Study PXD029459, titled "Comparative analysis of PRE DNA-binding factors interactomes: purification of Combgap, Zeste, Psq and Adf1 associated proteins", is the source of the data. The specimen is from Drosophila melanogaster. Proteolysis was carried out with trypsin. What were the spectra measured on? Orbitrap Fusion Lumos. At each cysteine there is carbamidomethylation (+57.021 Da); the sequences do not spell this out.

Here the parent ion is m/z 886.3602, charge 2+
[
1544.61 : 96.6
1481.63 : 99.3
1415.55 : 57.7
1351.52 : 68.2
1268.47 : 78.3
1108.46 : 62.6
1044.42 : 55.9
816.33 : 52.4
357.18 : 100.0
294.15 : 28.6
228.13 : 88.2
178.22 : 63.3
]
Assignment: VQEFCYENM(+15.99)NFM(+15.99)K
How sure: secure
Modified residues: oxidation on M9 and oxidation on M12 | Elemental formula: C76H110N18O25S3 | Backbone bonds with an ion: 6 of 12 | Source protein: Protein krasavietz (kra, Q9VNE2) | Location: 346-358 | Stretches of unproven order: V1-Q2, Y6-E7, N8-F11, M12-K13
Peak labels: b(2)+ (228.13), y(2)+ (294.15), b(3)+ (357.18), y(6)+ (816.33), y(8)+ (1108.46), y(9)+ (1268.47), y(10)+ (1415.55), y(11)+ (1544.61)